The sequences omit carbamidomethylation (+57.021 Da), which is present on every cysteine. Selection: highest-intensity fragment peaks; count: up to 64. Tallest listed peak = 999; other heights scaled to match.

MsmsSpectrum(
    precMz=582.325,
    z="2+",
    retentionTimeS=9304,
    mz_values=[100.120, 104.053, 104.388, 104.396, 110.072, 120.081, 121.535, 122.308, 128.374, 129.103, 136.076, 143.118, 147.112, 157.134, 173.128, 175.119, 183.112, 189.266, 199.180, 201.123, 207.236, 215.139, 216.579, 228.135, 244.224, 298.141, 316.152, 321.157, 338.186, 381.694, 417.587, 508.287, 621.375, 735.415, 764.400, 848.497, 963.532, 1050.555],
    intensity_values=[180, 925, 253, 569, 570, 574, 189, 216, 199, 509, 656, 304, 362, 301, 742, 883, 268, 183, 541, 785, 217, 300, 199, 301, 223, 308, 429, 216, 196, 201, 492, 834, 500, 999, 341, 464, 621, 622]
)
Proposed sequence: ISDINLGLYR (confident)
Elemental formula: C52H86N14O16
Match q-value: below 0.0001
Protein match: PF11339 family protein (L490_1156, A0ABR4R899)
Species: Bordetella bronchiseptica
Measured neutral mass: 1162.635 Da
Matched peaks: 136.076 [immonium Y], 173.128 [a2], 175.119 [y1], 183.112 [b2-H2O], 201.123 [b2], 228.135 [int. IN], 298.141 [b3-H2O], 316.152 [b3], 321.157 [y2-NH3], 338.186 [y2], 508.287 [y4], 621.375 [y5], 735.415 [y6], 848.497 [y7], 963.532 [y8], 1050.555 [y9]

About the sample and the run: The biological source of the sample is Bordetella bronchiseptica. Recorded for this sample: material: cells; medium: Stainer-Scholte medium. Digestion protease: trypsin. These spectra were measured on Q Exactive.